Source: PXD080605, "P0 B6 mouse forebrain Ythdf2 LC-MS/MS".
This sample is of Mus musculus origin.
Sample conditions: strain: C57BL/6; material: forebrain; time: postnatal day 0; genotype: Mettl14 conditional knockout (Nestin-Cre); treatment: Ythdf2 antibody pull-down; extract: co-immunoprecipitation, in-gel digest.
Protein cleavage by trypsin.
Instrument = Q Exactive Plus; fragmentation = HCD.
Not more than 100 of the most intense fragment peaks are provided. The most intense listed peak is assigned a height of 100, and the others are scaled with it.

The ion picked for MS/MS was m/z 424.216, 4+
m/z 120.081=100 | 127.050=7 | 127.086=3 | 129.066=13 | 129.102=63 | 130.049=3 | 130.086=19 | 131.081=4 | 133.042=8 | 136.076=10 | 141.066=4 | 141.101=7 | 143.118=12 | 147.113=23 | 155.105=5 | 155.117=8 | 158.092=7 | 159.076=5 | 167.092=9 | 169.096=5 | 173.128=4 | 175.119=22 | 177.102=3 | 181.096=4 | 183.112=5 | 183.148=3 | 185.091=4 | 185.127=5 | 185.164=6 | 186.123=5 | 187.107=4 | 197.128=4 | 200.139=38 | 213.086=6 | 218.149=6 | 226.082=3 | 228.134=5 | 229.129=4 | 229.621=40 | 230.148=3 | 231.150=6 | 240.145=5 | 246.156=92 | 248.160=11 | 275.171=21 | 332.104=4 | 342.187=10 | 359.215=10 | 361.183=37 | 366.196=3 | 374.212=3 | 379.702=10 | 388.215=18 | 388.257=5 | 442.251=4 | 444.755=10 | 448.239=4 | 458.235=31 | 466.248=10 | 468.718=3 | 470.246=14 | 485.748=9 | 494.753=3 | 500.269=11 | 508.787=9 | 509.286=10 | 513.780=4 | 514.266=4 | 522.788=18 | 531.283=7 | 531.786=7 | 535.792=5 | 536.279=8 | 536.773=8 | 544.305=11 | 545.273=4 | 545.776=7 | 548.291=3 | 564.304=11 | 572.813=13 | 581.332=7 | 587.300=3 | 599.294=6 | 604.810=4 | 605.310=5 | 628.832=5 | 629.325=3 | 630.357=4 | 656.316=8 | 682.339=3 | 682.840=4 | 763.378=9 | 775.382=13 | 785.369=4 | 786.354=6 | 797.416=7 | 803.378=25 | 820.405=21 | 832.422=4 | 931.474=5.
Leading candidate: [Carbamidomethyl]-RQQEGFKGTFPDAR
Confidence: 65%
Ion assignments:
* 120.081 = immonium F
* 131.081 = int(GT-CO)
* 141.066 = int(GT-H2O)
* 158.092 = y1-NH3
* 159.076 = int(GT)
* 175.119 = y1
* 181.096 = y3^2+
* 185.091 = int(PD-CO)
* 186.123 = int(KG)
* 213.086 = int(PD)
* 229.129 = y2-NH3
* 229.621 = y4^2+
* 246.156 = y2
* 342.187 = b2
* 361.183 = y3
* 442.251 = a3
* 458.235 = y4
* 466.248 = b7^2+
* 470.246 = b3
* 485.748 = b8-H2O^2+
* 494.753 = b8^2+
* 536.279 = b9-H2O^2+
* 536.773 = b9-NH3^2+
* 545.273 = b9^2+
* 548.291 = y10^2+
* 587.300 = y5-H2O
* 599.294 = b4
* 605.310 = y5
* 656.316 = b5
* 763.378 = y7
* 775.382 = a6
* 785.369 = b6-H2O
* 786.354 = b6-NH3
* 803.378 = b6
* 931.474 = b7